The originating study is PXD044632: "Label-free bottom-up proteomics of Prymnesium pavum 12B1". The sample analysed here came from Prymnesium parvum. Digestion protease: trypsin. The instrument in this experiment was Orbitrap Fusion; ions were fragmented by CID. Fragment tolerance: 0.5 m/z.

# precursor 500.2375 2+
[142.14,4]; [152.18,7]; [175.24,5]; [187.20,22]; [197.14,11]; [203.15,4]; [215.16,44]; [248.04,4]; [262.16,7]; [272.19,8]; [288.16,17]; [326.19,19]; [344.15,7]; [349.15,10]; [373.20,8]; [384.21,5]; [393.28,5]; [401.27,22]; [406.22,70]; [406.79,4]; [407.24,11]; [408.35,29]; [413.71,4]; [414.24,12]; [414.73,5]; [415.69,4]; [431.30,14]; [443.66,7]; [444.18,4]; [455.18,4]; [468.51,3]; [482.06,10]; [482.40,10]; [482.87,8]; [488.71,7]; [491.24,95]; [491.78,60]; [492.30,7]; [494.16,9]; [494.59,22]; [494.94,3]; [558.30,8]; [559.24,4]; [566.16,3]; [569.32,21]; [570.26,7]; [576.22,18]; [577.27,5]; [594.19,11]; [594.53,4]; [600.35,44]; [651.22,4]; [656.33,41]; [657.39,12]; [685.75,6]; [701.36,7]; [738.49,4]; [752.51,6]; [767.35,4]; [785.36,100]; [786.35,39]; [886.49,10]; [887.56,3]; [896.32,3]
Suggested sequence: LTESYGSSR, probability 0.99
PTMs: none
Calculated mass: 998.4669 Da
Matched intensity: 61%
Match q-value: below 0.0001
Taxon: Prymnesium parvum
Order taken from the database: none
Annotation:
y1 175.24
y2 262.16
y3 349.15
y4 406.22
y5 569.32
y6 656.33
y7 785.36
y7²⁺ 393.28
y8 886.49
b2 215.16
b3 344.15
b4 431.30
b5 594.19
b6 651.22
b7 738.49
y7-H2O 767.35
b2-H2O 197.14
b3-H2O 326.19
b5-H2O 576.22
a2 187.20
precursor-H2O²⁺ 491.24
y5 13C 570.26
b5-H2O 13C 577.27
y6 13C 657.39
y7 13C 786.35
y8 13C 887.56